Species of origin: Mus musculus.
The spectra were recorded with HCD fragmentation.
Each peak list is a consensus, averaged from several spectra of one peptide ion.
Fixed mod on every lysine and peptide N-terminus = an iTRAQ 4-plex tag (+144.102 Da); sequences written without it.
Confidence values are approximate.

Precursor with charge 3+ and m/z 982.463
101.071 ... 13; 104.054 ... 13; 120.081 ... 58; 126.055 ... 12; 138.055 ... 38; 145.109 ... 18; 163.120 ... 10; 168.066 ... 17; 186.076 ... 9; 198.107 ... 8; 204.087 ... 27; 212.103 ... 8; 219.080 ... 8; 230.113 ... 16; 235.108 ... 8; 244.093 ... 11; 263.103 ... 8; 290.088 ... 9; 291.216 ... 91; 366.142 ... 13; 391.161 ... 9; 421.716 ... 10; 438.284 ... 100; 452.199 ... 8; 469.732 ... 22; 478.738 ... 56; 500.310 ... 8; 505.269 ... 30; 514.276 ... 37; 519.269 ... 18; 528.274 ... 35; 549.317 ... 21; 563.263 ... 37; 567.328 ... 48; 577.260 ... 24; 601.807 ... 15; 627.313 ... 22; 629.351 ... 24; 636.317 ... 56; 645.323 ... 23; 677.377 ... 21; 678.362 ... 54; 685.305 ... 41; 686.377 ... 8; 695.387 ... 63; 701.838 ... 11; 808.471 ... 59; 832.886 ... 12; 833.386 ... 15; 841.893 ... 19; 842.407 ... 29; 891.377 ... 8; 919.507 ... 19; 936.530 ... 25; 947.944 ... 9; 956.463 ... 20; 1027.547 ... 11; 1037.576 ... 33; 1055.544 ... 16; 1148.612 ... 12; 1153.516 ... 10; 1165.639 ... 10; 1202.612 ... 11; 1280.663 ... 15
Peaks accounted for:
101.071 → Imm-Q
104.054 → Imm-M
120.081 → Imm-F
145.109 → whole tag
212.103 → int QT-H2O
219.080 → int SM
230.113 → int QT
235.108 → int FS
244.093 → int DQ
263.103 → int FD
291.216 → y1
391.161 → int FDQ
421.716 → b8-H3PO4^2+
438.284 → y2
478.738 → b9-H3PO4^2+
500.310 → b4
528.274 → b10-H3PO4^2+
549.317 → y3-H2O
567.328 → y3
577.260 → b10^2+
601.807 → b11-H3PO4^2+
629.351 → b5
645.323 → b12-H3PO4^2+
677.377 → y4-H2O
678.362 → y4-NH3
685.305 → b12-H2O^2+
686.377 → b6
695.387 → y4
808.471 → y5
841.893 → b15-H3PO4^2+
842.407 → b15-H3PO4^2+ isotope
919.507 → y6-NH3
936.530 → y6
956.463 → b9-H3PO4
1037.576 → y7
1055.544 → b10-H3PO4
1148.612 → y8-NH3
1153.516 → b10
1165.639 → y8
1202.612 → b11-H3PO4
1280.663 → y9
Best hit: RAGAEGSS[+79.9663]NVFSMFDQTQIQEFK, toss-up, 55%; else RAGAEGS[+79.9663]SNVFSMFDQTQIQEFK, toss-up, 40%
Source protein: Myosin regulatory light chain 11 (Myl11, P97457)